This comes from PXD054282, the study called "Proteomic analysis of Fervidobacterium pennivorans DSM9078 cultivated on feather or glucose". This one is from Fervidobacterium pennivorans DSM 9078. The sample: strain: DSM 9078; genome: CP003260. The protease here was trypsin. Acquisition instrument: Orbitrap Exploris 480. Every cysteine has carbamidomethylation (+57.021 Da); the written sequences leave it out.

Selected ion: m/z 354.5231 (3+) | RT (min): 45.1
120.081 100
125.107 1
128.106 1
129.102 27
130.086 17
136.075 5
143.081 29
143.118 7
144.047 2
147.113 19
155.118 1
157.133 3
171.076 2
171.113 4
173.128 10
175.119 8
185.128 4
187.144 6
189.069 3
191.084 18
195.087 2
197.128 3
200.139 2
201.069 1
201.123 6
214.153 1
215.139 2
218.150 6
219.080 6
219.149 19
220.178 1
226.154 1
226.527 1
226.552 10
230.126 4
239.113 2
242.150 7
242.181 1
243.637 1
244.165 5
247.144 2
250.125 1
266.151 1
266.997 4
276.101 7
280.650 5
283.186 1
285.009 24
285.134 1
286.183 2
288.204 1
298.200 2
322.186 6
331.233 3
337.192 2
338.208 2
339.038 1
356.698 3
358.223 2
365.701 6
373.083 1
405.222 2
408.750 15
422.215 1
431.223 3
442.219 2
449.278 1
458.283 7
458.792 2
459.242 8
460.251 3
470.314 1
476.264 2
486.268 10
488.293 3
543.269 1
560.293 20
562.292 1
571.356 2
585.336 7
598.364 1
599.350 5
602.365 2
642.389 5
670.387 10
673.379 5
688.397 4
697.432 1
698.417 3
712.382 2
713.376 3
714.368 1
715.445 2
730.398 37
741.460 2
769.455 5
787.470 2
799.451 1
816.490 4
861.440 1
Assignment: LSMGLTHFR, 99%
PTMs: none; Chemical formula: C47H76N14O12S; Theoretical neutral mass: 1060.5488 Da; Matched intensity: 39%; Cleavages seen: 7 of 8; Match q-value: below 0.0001; Source protein: L-lysine 2,3-aminomutase (Ferpe_0541, H9UAY6); Protein positions: 296-304; Species: Fervidobacterium pennivorans; Order taken from the database: L1-S2
Assignments: {"120.081": "imm(F)", "173.128": "a2", "175.119": "y1", "201.123": "b2", "230.126": "y3^2", "276.101": "int. SMG", "280.650": "y4^2", "322.186": "y2", "337.192": "y5^2", "356.698": "y6-18^2", "365.701": "y6^2", "422.215": "y7-18^2", "431.223": "y7^2", "442.219": "y3-17", "459.242": "y3", "543.269": "y4-17", "560.293": "y4", "673.379": "y5", "712.382": "y6-18", "713.376": "y6-17", "730.398": "y6", "861.440": "y7"}